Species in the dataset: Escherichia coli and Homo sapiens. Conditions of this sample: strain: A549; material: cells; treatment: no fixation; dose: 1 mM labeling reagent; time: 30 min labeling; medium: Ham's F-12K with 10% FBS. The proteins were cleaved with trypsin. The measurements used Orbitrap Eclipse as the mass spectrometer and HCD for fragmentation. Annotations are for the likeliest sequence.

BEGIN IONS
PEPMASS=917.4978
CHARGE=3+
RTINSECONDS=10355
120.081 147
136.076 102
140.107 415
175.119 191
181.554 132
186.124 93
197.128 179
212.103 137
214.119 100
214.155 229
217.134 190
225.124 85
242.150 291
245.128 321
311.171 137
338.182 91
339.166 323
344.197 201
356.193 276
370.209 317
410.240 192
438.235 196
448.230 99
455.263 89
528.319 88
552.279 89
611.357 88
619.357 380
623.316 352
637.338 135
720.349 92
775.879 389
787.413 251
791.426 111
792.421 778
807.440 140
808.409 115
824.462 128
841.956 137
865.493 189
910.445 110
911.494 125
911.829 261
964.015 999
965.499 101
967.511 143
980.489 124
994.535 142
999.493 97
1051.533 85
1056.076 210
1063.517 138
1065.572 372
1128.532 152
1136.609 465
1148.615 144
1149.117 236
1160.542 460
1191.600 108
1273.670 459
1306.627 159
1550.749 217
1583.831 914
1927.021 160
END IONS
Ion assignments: 964.015 [y17++]; 1583.831 [y14]; 792.421 [y14++]; 1136.609 [y10]; 1273.670 [y11]; 619.357 [y5]; 1065.572 [y9]; 623.316 [b6-NH3]; 339.166 [b3-NH3]; 245.128 [internal PF]; 370.209 [internal NAK(+56.03)]; 242.150 [b2]; 356.193 [b3]; 911.829 [precursor-NH3+++]; 1149.117 [y20++ 13C]; 214.155 [a2]; 1056.076 [y18++]; 344.197 [internal PFV]; 438.235 [b4-NH3]; 410.240 [internal VPNV]; 175.119 [y1]; 217.134 [internal PF-CO]; 865.493 [y7]; 197.128 [internal VP]; 1927.021 [y17]; 120.081 [imm. F]; 1148.615 [y20++]; 994.535 [y8]; 807.440 [b7-NH3]; 311.171 [internal VPN]; 841.956 [y15++]; 212.103 [internal PN]; 637.338 [y11++]; 824.462 [b7]; 911.494 [precursor-H2O+++]; 214.119 [internal NV]; 448.230 [internal PNVH]; 186.124 [internal NV-CO]; 338.182 [b3-H2O]; 455.263 [b4]; 552.279 [b5-NH3]; 528.319 [internal K(+56.03)PFV]; 225.124 [b2-NH3]
Hits:
  QLNVNAK(+56.03)PFVPNVHAAEFVPSFLR: 0.90
Modifications: propionylation on K7
Chemical formula: C129H196N34O33
Precursor mass error: +0.4 ppm
Share of listed intensity explained: 75%
Order not fixed by the main ion series: Q1-L2, N5-A6, P8-F9, P11-V13, F18-V19, P20-L23